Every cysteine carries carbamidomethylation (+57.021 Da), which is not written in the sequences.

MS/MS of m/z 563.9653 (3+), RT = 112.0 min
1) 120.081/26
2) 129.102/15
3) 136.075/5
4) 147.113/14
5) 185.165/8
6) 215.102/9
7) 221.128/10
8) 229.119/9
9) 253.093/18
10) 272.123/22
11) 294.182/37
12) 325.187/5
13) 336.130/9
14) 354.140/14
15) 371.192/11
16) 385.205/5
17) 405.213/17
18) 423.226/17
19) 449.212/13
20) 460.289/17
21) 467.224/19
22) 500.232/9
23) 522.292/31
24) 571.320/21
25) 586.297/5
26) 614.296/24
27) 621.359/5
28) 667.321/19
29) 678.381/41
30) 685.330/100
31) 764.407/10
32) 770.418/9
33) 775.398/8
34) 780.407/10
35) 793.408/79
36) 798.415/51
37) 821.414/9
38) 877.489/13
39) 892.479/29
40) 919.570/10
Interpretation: DHTLFALVDGVVEFK
Confidence: 99%
Formula: C79H120N18O23 | Calculated mass: 1688.8774 Da | Matched intensity: 85% | Bond coverage: 13 of 14 | Order not shown by the fragments: D1-H2
Fragment ions: y1 at 147.113, y2 at 294.182, y3 at 423.226, y4 at 522.292, y5 at 621.359, y6 at 678.381, y7 at 793.408, y8 at 892.479, b2 at 253.093, b3 at 354.140, b4 at 467.224, b5 at 614.296, b6 at 685.330, b7 at 798.415, y1-H2O at 129.102, y3-H2O at 405.213, y7-H2O at 775.398, b3-H2O at 336.130, b4-H2O at 449.212, b6-H2O at 667.321, b7-H2O at 780.407, a5 at 586.297, a7 at 770.418, internal VD at 215.102, internal VE at 229.119, internal VDG at 272.123, internal VDGV at 371.192, internal LVDG at 385.205, imm. F at 120.081

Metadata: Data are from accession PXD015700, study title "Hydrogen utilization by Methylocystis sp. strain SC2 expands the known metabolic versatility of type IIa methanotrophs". Organism of origin: Methylocystis hydrogenophila. Sample details: strain: SC2; material: cells. Proteolysis: trypsin. Acquired on Q Exactive.